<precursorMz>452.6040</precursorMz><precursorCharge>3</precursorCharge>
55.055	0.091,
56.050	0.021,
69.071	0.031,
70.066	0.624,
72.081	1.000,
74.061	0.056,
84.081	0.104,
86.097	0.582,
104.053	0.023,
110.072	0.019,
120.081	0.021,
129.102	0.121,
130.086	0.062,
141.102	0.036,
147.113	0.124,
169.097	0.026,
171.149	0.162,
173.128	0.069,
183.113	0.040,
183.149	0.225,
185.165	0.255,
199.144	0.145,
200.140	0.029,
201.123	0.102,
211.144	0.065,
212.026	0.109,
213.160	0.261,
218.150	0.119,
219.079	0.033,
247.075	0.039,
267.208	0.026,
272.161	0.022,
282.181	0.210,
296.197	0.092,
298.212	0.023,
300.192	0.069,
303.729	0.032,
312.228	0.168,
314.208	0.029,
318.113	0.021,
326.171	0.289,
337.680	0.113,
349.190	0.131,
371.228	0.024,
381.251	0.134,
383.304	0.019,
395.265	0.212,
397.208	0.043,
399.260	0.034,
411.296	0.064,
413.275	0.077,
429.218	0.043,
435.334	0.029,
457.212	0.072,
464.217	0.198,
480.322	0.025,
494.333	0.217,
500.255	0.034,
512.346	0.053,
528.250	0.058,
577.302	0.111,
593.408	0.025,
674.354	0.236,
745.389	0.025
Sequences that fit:
1. IVVVTVAPIDMAK (99%)
Modifications: none; Backbone bonds with an ion: 11 of 12; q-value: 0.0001
Ions assigned:
55.055	0.091 <?>,
56.050	0.021 <?>,
69.071	0.031 <?>,
70.066	0.624 <imm(P)>,
72.081	1.000 <imm(V)>,
74.061	0.056 <y1++>,
84.081	0.104 <imm(K-NH3)>,
86.097	0.582 <imm(L/I)>,
104.053	0.023 <imm(M)>,
110.072	0.019 <?>,
120.081	0.021 <?>,
129.102	0.121 <y1-H2O>,
130.086	0.062 <y1-NH3>,
141.102	0.036 <internal AP-CO>,
147.113	0.124 <y1>,
169.097	0.026 <internal AP>,
171.149	0.162 <internal VV-CO>,
173.128	0.069 <?>,
183.113	0.040 <?>,
183.149	0.225 <internal PI-CO>,
185.165	0.255 <a2>,
199.144	0.145 <internal VV>,
200.140	0.029 <y2-H2O>,
201.123	0.102 <y2-NH3>,
211.144	0.065 <internal PI>,
212.026	0.109 <?>,
213.160	0.261 <b2>,
218.150	0.119 <y2>,
219.079	0.033 <internal DM-CO>,
247.075	0.039 <internal DM>,
267.208	0.026 <?>,
272.161	0.022 <internal TVA>,
282.181	0.210 <internal API>,
296.197	0.092 <?>,
298.212	0.023 <internal VVV>,
300.192	0.069 <internal VVT>,
303.729	0.032 <?>,
312.228	0.168 <b3>,
314.208	0.029 <?>,
318.113	0.021 <internal DMA>,
326.171	0.289 <internal PID>,
337.680	0.113 <y6++>,
349.190	0.131 <y3>,
371.228	0.024 <internal VTVA>,
381.251	0.134 <internal VAPI>,
383.304	0.019 <a4>,
395.265	0.212 <?>,
397.208	0.043 <internal APID>,
399.260	0.034 <internal VVVT>,
411.296	0.064 <b4>,
413.275	0.077 <?>,
429.218	0.043 <?>,
435.334	0.029 <?>,
457.212	0.072 <internal PIDM>,
464.217	0.198 <y4>,
480.322	0.025 <?>,
494.333	0.217 <b5-H2O>,
500.255	0.034 <?>,
512.346	0.053 <b5>,
528.250	0.058 <internal PIDMA>,
577.302	0.111 <y5>,
593.408	0.025 <?>,
674.354	0.236 <y6>,
745.389	0.025 <y7>

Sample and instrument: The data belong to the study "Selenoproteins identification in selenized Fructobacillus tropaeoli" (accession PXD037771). Species of origin: Fructobacillus tropaeoli. The sample: strain: CRL 2034; material: cell-free extract; medium: MRSf; time: 24 h growth; extract: size-exclusion chromatography selenium peak fraction, trypsin digest. The protease here was trypsin. Instrument = Q Exactive HF; fragmentation = HCD.